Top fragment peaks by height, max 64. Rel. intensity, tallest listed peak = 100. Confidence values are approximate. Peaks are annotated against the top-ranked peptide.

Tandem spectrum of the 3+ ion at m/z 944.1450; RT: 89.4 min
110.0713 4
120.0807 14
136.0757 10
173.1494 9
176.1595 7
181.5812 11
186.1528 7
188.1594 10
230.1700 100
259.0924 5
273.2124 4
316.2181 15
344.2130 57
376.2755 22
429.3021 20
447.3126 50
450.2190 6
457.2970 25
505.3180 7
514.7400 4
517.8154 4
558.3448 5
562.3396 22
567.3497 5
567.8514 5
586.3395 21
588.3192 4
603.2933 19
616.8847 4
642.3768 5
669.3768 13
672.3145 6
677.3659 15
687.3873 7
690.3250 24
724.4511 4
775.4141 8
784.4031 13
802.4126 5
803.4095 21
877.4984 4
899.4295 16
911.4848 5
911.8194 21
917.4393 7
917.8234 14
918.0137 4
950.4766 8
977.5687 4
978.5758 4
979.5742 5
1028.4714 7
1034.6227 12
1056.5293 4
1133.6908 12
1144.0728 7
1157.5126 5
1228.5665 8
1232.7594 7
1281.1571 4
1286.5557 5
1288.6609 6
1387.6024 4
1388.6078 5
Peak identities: 376.2755: y1 | 447.3126: y2 | 562.3396: y3 | 677.3659: y4 | 1034.6227: y5 | 517.8154: y5++ | 1133.6908: y6 | 567.3497: y6++ | 1232.7594: y7 | 616.8847: y7++ | 344.2130: b1 | 457.2970: b2 | 586.3395: b3 | 669.3768: b4-H3PO4 | 784.4031: b5-H3PO4 | 899.4295: b6-H3PO4 | 1028.4714: b7-H3PO4 | 1157.5126: b8-H3PO4 | 1286.5557: b9-H3PO4 | 1387.6024: b10-H3PO4 | 316.2181: a1 | 429.3021: a2 | 558.3448: a3 | 911.4848: precursor-H3PO4+++ | 259.0924: EE internal | 588.3192: K[TMT6plex]DD internal | 687.3873: VK[TMT6plex]DD internal | 230.1700: tag ion | 567.8514: y6++ 13C | 1388.6078: b10-H3PO4 13C
ID: [TMT6plex]-NIET[Phospho]DDEEETLVVK[TMT6plex]DDAK[TMT6plex] [fairly confident] / [TMT6plex]-NIETDDEEET[Phospho]LVVK[TMT6plex]DDAK[TMT6plex] [doubtful]
Formula: C109[13C]12H200N24[15N]3O47P | Theoretical neutral mass: 2829.4141 Da | Explained intensity: 63% | Bond coverage: 10 of 17 | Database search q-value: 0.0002 | Protein match: Mature parasite-infected erythrocyte surface antigen (PF3D7_0500800, Q8I492)

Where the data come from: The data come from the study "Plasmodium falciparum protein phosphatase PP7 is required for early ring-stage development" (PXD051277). Sample organism: Plasmodium falciparum 3D7. Sample conditions: strain: 3D7 DiCre PP7-HA:loxP; material: schizonts (saponin-lysed parasite pellet); medium: RPMI 1640 with Albumax II in human erythrocytes; extract: SMOAC phosphopeptide enrichment, basic reversed-phase fractionation; tmt channels: vehicle (DMSO) vs rapamycin-induced PP7 disruption, 5 each; fraction: fraction 4. Digest: trypsin. Fragmentation: HCD; instrument: Orbitrap Eclipse.